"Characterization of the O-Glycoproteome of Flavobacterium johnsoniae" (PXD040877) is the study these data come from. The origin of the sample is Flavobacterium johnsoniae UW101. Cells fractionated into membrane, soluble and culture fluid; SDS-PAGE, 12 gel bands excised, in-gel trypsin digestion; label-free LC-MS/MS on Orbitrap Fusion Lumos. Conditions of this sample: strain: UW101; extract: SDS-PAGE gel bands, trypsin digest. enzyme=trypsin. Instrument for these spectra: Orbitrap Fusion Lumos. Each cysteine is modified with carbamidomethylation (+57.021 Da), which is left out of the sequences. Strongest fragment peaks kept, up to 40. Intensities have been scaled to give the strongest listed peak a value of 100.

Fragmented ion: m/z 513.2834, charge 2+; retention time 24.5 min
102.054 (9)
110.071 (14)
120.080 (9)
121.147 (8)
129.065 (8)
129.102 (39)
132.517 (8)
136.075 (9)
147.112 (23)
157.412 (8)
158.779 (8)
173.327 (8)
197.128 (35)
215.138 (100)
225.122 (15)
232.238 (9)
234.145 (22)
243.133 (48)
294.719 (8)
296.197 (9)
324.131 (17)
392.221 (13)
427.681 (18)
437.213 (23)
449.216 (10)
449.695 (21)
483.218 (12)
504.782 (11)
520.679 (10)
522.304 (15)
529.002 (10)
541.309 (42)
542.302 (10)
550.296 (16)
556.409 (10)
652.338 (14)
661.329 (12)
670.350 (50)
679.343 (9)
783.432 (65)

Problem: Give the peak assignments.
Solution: y(1) (147.112) | y(2) (234.145) | y(5) (541.309) | y(6) (670.350) | y(7) (783.432) | y(7)++ (392.221) | b(2) (243.133) | b(6) (679.343) | y(1)-H2O (129.102) | y(6)-H2O (652.338) | b(2)-H2O (225.122) | b(6)-H2O (661.329) | a(1) (102.054) | a(2) (215.138) | int. EGH (324.131) | int. LEGH (437.213) | H immonium (110.071)

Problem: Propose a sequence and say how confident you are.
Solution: EILEGHISK
Conf.: almost certain, 99%

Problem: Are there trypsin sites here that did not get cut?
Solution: No.